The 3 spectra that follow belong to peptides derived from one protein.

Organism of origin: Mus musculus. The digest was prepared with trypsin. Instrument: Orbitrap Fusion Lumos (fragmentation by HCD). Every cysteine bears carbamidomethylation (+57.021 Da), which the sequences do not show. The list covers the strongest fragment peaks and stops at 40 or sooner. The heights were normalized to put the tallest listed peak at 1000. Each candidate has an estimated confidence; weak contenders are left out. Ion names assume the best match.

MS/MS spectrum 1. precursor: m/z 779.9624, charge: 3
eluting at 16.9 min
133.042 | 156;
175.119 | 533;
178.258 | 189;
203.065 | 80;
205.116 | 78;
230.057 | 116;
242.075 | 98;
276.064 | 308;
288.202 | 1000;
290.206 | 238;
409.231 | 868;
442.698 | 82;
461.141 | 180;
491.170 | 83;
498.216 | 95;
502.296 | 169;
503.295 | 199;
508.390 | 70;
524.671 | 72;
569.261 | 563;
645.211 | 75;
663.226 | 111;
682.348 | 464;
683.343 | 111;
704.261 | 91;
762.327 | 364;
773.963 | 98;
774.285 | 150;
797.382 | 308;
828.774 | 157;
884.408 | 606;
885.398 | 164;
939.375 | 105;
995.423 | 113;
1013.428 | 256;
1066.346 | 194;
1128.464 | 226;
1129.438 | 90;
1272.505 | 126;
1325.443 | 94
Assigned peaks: {"a1": 133.042, "y1": 175.119, "int. SD": 203.065, "y3++": 205.116, "b2": 276.064, "y3": 409.231, "y7++": 442.698, "b4": 461.141, "y8-H2O++": 498.216, "b9-H2O++": 524.671, "y4": 569.261, "b12++": 663.226, "y5": 682.348, "b6": 704.261, "precursor-H2O+++": 773.963, "precursor-NH3+++": 774.285, "y6": 797.382, "b15++": 828.774, "y7": 884.408, "y16++": 939.375, "y8-H2O": 995.423, "y8": 1013.428, "b9": 1066.346, "y9": 1128.464, "y11": 1272.505, "b12": 1325.443}
Proposed peptides: {"CDGQKDCSDGSDESDLCPHR": 0.99}

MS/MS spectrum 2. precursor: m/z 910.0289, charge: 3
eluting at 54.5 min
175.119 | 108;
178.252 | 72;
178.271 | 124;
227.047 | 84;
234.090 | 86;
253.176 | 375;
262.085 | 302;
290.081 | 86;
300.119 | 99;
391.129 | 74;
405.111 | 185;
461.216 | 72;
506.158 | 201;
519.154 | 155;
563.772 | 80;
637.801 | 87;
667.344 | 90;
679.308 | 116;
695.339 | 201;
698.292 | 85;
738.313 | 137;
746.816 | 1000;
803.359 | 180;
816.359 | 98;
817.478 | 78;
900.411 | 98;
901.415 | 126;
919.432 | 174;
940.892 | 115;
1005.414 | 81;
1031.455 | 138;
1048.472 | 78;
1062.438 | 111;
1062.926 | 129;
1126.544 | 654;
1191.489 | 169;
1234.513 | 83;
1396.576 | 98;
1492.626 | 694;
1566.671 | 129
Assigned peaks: {"y1": 175.119, "a2": 234.090, "b2": 262.085, "int. CE": 290.081, "b3": 391.129, "int. CED": 405.111, "b4": 506.158, "int. NECD": 519.154, "y5": 679.308, "y11++": 698.292, "y12-NH3++": 738.313, "y12++": 746.816, "y13++": 803.359, "y6": 816.359, "y15++": 940.892, "y16++": 1005.414, "y8": 1031.455, "y17++": 1062.438, "y9": 1191.489, "y12": 1492.626}
Proposed peptides: {"TCEDVNECDIPGFCSQHCVNMR": 0.99}

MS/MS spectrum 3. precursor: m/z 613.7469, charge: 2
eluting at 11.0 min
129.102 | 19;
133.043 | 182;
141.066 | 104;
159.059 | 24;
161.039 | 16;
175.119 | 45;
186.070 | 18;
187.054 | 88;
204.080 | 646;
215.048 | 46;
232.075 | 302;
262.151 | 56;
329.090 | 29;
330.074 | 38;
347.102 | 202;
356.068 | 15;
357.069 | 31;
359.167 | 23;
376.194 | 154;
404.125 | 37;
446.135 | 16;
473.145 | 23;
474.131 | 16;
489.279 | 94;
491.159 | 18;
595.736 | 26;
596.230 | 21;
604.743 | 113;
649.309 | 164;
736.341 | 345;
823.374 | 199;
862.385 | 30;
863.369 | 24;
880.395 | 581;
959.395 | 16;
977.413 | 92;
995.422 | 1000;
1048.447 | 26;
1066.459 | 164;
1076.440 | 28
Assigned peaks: {"a1": 133.043, "y1": 175.119, "a2": 204.080, "b2": 232.075, "y2": 262.151, "b3-H2O": 329.090, "b3": 347.102, "y3-NH3": 359.167, "y3": 376.194, "b4": 404.125, "b5-H2O": 473.145, "y4": 489.279, "b5": 491.159, "precursor-H2O++": 604.743, "y5": 649.309, "y6": 736.341, "y7": 823.374, "y8-H2O": 862.385, "y8-NH3": 863.369, "y8": 880.395, "y9-H2O": 977.413, "y9": 995.422, "y10-H2O": 1048.447, "y10": 1066.459}
Proposed peptides: {"CADGSSCINSR": 0.99}

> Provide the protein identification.
Low-density lipoprotein receptor-related protein 2 (Lrp2, A2ARV4).